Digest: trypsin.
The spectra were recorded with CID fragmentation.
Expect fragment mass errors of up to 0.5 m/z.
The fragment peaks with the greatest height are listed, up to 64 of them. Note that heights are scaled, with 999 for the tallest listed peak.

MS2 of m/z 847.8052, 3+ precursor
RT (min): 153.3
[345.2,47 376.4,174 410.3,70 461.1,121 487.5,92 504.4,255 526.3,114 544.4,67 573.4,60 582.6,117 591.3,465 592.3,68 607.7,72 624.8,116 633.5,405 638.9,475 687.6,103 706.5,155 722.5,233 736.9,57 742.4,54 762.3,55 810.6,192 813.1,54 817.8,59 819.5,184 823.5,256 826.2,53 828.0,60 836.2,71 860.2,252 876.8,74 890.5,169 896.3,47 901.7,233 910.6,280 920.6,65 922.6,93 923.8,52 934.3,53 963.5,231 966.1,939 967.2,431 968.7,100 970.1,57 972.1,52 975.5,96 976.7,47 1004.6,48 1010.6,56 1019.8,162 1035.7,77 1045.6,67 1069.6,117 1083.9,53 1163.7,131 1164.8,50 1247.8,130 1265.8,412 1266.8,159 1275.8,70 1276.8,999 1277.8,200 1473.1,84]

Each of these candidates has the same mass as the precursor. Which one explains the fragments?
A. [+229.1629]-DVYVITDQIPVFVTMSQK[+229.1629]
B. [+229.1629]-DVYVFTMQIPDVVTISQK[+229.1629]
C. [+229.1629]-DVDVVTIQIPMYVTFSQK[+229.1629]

[+229.1629]-DVYVITDQIPVFVTMSQK[+229.1629], option A. Matches among the b and y ions: 18 for A, 6 for B and 4 for C.

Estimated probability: 0.99
Peak assignments:
376.4 → y_1
504.4 → y_2
591.3 → y_3
722.5 → y_4
823.5 → y_5
922.6 → y_6
1069.6 → y_7
1265.8 → y_9
633.5 → y_9²⁺
345.2 → b_1
706.5 → b_4
819.5 → b_5
920.6 → b_6
461.1 → b_6²⁺
1035.7 → b_7
1163.7 → b_8
582.6 → b_8²⁺
1276.8 → b_9
638.9 → b_9²⁺
687.6 → b_10²⁺
736.9 → b_11²⁺
810.6 → b_12²⁺
860.2 → b_13²⁺
910.6 → b_14²⁺
1019.8 → b_16²⁺
487.5 → y_2-NH3
573.4 → y_3-H2O
1247.8 → y_9-H2O
901.7 → b_14-H2O²⁺
1010.6 → b_16-H2O²⁺
592.3 → y_3 13C
1164.8 → b_8 13C
1266.8 → y_9 13C
1277.8 → b_9 13C